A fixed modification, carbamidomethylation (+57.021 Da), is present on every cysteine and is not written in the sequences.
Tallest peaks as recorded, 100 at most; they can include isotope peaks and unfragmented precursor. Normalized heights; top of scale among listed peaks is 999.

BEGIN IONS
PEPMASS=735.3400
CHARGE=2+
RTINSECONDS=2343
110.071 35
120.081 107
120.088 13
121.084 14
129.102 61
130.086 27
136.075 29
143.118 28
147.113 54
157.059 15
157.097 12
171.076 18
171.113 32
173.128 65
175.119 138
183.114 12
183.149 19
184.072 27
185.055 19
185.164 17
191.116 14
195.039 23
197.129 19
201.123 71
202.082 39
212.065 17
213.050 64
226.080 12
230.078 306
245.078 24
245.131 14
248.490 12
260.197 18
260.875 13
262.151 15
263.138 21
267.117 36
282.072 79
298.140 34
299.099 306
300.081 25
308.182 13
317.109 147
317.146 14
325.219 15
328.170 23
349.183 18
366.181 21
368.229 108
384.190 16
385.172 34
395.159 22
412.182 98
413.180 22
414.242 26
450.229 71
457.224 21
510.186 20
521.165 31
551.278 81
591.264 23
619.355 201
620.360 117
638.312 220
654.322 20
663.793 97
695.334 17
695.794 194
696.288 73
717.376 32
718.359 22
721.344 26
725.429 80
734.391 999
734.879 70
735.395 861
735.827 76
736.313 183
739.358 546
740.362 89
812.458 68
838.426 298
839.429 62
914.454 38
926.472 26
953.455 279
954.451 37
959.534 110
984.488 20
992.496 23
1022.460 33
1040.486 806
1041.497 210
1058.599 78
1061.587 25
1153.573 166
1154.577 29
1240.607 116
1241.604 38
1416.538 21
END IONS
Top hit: NDSLSDVTSTTSSR
Certainty: near certain
Mods: none
Error: +0.9 ppm
Share of listed intensity explained: 48%
Bond coverage: 12 of 13
Stretches of unproven order: N1-D2
Peaks accounted for:
1040.486	y10
739.358	y7
230.078	b2
299.099	b3-H2O
838.426	y8
953.455	y9
638.312	y6
1041.497	y10+i
1153.573	y11
317.109	b3
175.119	y1
1240.607	y12
412.182	b4-H2O
740.362	y7+i
551.278	y5
450.229	y4
201.123	internal SL
173.128	internal SL-CO
213.050	b2-NH3
839.429	y8+i
202.082	a2
1241.604	y12+i
954.451	y9+i
1154.577	y11+i
721.344	y7-H2O
300.081	b3-NH3
349.183	y3
212.065	b2-H2O
262.151	y2
183.114	internal SL-H2O

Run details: The sample originates from Homo sapiens. The technique used to fragment the peptides was HCD.